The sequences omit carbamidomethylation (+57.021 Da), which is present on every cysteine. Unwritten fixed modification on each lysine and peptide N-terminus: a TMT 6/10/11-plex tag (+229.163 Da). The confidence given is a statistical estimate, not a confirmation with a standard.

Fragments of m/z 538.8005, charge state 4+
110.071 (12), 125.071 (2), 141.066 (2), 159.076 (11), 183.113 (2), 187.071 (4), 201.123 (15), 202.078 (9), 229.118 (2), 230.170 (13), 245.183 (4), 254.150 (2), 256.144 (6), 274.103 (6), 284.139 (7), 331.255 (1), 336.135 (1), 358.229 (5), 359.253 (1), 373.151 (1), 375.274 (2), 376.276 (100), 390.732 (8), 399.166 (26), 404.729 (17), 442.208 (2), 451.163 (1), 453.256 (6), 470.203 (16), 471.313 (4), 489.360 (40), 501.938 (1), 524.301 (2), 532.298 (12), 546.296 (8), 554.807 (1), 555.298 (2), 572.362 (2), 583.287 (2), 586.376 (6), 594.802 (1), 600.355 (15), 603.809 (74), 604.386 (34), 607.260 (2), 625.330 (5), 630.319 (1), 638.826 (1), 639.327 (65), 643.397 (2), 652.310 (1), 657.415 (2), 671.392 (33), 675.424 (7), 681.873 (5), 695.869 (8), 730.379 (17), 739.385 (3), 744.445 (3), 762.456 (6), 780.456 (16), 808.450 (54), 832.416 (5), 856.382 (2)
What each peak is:
  376.276 y1
  489.360 y2
  245.183 y2^2
  604.386 y3
  675.424 y4
  762.456 y5
  358.229 b1
  471.313 b2
  600.355 b3
  671.392 b4
  808.450 b5
  404.729 b5^2
  453.256 b6^2
  546.296 b7^2
  603.809 b8^2
  639.327 b9^2
  695.869 b10^2
  739.385 b11^2
  832.416 b13^2
  359.253 y1-NH3
  586.376 y3-H2O
  657.415 y4-H2O
  744.445 y5-H2O
  594.802 b8-H2O^2
  630.319 b9-H2O^2
  730.379 b11-H2O^2
  572.362 a3
  643.397 a4
  780.456 a5
  141.066 internal-SA-H2O
  159.076 internal-SA
  183.113 internal-LS-H2O
  187.071 internal-DA
  201.123 internal-LS
  229.118 internal-DL
  256.144 internal-PW-CO
  274.103 internal-SAD
  284.139 internal-PW
  373.151 internal-WDA
  399.166 internal-PWD
  470.203 internal-PWDA
  583.287 internal-PWDAL
  110.071 immonium H
  230.170 cleaved tag
Match: QLEAHPWDALSADLK (0.99)
PTMs: only the fixed ones; Chemical formula: C92[13C]8H156N22[15N]2O28; Intensity explained: 91%; Observed mass: 2151.173 Da

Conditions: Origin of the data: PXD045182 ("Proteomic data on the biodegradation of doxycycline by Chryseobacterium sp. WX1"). Sample species: Chryseobacterium sp. P567. Sample conditions: strain: WX1; material: cells; time: 24 h; medium: doxycycline degradation medium. The proteins underwent trypsin digestion. Fragmentation was carried out by HCD, with Orbitrap Exploris 480 as the instrument.